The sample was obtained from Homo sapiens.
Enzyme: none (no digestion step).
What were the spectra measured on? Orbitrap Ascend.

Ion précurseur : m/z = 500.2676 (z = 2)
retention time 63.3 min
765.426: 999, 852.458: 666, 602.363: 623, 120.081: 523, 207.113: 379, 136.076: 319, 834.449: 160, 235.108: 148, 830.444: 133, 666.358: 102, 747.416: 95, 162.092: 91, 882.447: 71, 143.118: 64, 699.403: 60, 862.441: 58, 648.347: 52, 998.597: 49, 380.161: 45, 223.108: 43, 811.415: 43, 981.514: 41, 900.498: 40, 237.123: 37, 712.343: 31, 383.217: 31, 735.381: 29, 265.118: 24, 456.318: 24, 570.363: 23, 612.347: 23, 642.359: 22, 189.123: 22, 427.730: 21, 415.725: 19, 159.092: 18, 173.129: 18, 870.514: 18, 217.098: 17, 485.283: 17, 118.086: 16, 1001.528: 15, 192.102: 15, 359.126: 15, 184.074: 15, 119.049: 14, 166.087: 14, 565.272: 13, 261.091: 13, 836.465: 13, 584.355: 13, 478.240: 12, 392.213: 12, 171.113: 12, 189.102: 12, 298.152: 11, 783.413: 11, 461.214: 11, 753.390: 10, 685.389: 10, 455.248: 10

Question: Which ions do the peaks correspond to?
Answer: 118.086 (y1) | 120.081 (Imm-F) | 136.076 (Imm-Y) | 171.113 (y2-H2O) | 189.123 (y2) | 207.113 (a2) | 217.098 (b2-H2O) | 235.108 (b2) | 237.123 (int YT-CO) | 265.118 (int YT) | 380.161 (b3-H2O) | 383.217 (y7 2+) | 478.240 (int YTGR) | 584.355 (y6-H2O) | 602.363 (y6) | 712.343 (b6) | 747.416 (y7-H2O) | 765.426 (y7) | 783.413 (a7) | 811.415 (b7) | 834.449 (y8-H2O) | 852.458 (y8) | 882.447 (b8)

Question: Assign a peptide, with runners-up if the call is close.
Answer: FSYTGRVAV
Confidence in the match: almost certain, 99%

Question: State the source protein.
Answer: Kelch-like protein 21 (KLHL21, Q9UJP4), residues 93 to 101.

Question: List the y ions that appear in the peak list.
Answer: y1, y2, y6, y7 and y8.